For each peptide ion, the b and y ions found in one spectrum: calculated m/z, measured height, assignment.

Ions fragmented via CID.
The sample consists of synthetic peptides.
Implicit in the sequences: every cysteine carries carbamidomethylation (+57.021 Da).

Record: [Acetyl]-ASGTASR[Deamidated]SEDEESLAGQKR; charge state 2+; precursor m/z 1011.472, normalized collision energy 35
303.2139	30	y2
359.1561	40	b4
430.1932	100	b5
431.2725	40	y3
488.2939	140	y4
517.2253	130	b6
559.3311	160	y5
631.3046	170	y11++
632.2522	30	b12++
672.4152	60	y6
674.3104	70	b7
675.7682	20	b13++
759.4471	290	y7
761.3424	30	b8
796.8792	90	y14++
832.3977	40	y15++
882.9216	30	y16++
888.4897	210	y8
890.3850	30	b9
911.4323	40	y17++
924.4163	30	b18++
954.9483	90	y18++
1005.4120	20	b10
1017.5323	410	y9
1132.5593	190	y10
1134.4546	20	b11
1261.6019	80	y11
1263.4972	40	b12
1348.6339	999	y12
1350.5292	50	b13
1463.6133	20	b14
1505.7190	40	y13
1534.6504	10	b15
1592.7511	30	y14

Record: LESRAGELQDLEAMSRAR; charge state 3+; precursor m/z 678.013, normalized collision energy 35
243.1339	55	b2
243.6372	28	b4++
246.1561	28	y2
346.1870	250	y6++
467.2504	999	y8++
486.2671	28	b4
489.2892	28	y4
524.7639	28	y9++
550.2725	111	b10++
557.3042	55	b5
588.7932	55	y10++
606.8146	83	b11++
614.3256	111	b6
620.3297	111	y5
645.3351	277	y11++
671.3359	55	b12++
691.3668	83	y6
706.8544	28	b13++
709.8564	28	y12++
738.3672	83	y13++
743.3682	194	b7
772.3747	28	b14++
773.8857	222	y14++
815.8907	28	b15++
820.4094	83	y7
851.9363	55	y15++
856.4523	83	b8
893.9412	83	b16++
895.4523	28	y16++
929.4598	139	b17++
933.4935	28	y8
959.9736	55	y17++
984.5109	28	b9
1099.5378	472	b10
1341.6644	83	b12

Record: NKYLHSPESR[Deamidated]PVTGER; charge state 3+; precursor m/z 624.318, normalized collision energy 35
243.1452	40	b2
328.6794	20	b5++
329.6796	230	y6++
361.1830	30	y3
372.1954	20	b6++
406.2085	40	b3
408.2221	10	y7++
420.7218	20	b7++
451.7382	10	y8++
462.2307	110	y4
485.2431	70	b8++
516.2595	10	y9++
519.2925	70	b4
528.7591	50	b9++
561.2991	50	y5
564.7858	140	y10++
607.3016	360	b10++
608.3018	140	y11++
655.8280	40	b11++
656.3515	160	b5
658.3519	999	y6
676.8313	60	y12++
705.3622	20	b12++
733.3734	50	y13++
743.3835	130	b6
755.8860	20	b13++
784.3968	20	b14++
815.4370	280	y7
840.4363	20	b7
848.9181	20	b15++
902.4690	30	y8
969.4789	40	b8
1056.5109	10	b9
1128.5643	20	y10
1213.5961	20	b10
1215.5964	10	y11

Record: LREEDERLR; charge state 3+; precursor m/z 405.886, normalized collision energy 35
175.1190	200	y1
287.1770	20	y4++
288.2030	70	y2
344.6905	140	y5++
386.6772	50	b6++
409.2118	250	y6++
464.7278	190	b7++
473.7331	999	y7++
521.2698	110	b8++
551.7836	20	y8++
643.3046	10	b5

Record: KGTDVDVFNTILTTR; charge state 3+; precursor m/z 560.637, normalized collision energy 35
276.1666	40	y2
302.1949	20	y5++
352.7187	20	y6++
377.2143	210	y3
409.7402	20	y7++
431.7189	120	b8++
483.2744	20	y8++
488.7404	30	b9++
490.2984	999	y4
501.2667	10	b5
532.8086	20	y9++
539.2642	290	b10++
595.8062	629	b11++
603.3824	120	y5
616.2937	30	b6
652.3483	200	b12++
702.8721	80	b13++
704.4301	50	y6
715.3621	140	b7
753.3959	10	b14++
818.4730	30	y7
862.4305	80	b8
976.4734	60	b9
1077.5211	80	b10

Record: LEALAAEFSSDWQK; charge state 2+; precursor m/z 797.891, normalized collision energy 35
243.1339	50	b2
275.1714	40	y2
314.1711	170	b3
427.2551	120	b4
461.2507	220	y3
498.2922	190	b5
513.7300	10	y8++
569.3293	240	b6
576.2776	360	y4
584.7671	100	y10++
641.3091	20	y11++
663.3097	589	y5
676.8277	140	y12++
698.3719	420	b7
741.3490	20	y13++
750.3417	679	y6
845.4404	400	b8
897.4101	849	y7
932.4724	310	b9
1019.5044	160	b10
1026.4528	729	y8
1097.4899	999	y9
1134.5314	210	b11
1168.5270	649	y10
1281.6110	140	y11
1320.6107	160	b12
1352.6481	170	y12
1448.6692	270	b13